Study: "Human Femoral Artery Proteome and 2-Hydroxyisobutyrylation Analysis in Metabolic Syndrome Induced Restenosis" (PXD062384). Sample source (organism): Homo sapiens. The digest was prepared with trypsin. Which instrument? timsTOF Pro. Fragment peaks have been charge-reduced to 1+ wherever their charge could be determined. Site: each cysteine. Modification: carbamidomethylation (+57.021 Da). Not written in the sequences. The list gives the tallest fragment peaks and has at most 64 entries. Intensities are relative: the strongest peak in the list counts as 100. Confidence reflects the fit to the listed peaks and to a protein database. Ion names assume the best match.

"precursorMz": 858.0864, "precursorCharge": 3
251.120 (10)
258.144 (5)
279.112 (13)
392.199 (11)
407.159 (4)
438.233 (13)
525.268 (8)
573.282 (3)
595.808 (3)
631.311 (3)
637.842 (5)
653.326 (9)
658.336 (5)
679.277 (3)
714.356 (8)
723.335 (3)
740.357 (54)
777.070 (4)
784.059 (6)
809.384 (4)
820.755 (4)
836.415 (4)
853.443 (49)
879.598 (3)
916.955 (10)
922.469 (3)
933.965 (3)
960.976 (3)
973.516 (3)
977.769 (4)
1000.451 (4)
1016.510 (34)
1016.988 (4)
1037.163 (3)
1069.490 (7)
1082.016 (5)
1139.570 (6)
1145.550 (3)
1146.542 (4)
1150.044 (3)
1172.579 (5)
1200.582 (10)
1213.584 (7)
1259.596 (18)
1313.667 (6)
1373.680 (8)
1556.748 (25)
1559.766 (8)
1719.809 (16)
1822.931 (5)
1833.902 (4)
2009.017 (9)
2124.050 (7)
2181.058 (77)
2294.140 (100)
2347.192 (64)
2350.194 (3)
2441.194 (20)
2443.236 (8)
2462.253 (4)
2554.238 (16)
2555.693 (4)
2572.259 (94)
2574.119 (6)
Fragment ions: 251.120 a(2) | 258.144 y(2)-NH3 | 279.112 b(2) | 392.199 b(3) | 407.159 int NEY | 438.233 y(3) | 525.268 y(4) | 573.282 y(9)++ | 653.326 y(5) | 679.277 b(6) | 714.356 b(13)++ | 723.335 y(6)-NH3 | 740.357 y(6) | 836.415 y(7)-NH3 | 853.443 y(7) | 916.955 b(16)++ | 1000.451 b(9) | 1016.510 y(8) | 1069.490 b(10)-H2O | 1082.016 y(19)-H2O++ | 1145.550 y(9) | 1172.579 a(11) | 1200.582 b(11) | 1213.584 b(21)++ | 1259.596 y(10) | 1313.667 b(12) | 1556.748 b(14) | 1719.809 b(15) | 1822.931 y(15) | 2009.017 y(17) | 2124.050 y(18) | 2181.058 y(19) | 2294.140 y(20) | 2441.194 y(21) | 2572.259 precursor
Leading candidate: MFLGDN[Deamidated]AHLSIINEYLSQSYQK
Est. probability: 98%
Could also be: none close
Mods: deamidation on N6; Elemental formula: C115H174N28O37S; Precursor error: +2.3 ppm; Share of listed intensity explained: 77%; Bonds covered: 18 of 21; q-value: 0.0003; Precursor neutral mass: 2571.237 Da; Order not shown by the fragments: H8-L9, S10-I11, Y20-Q21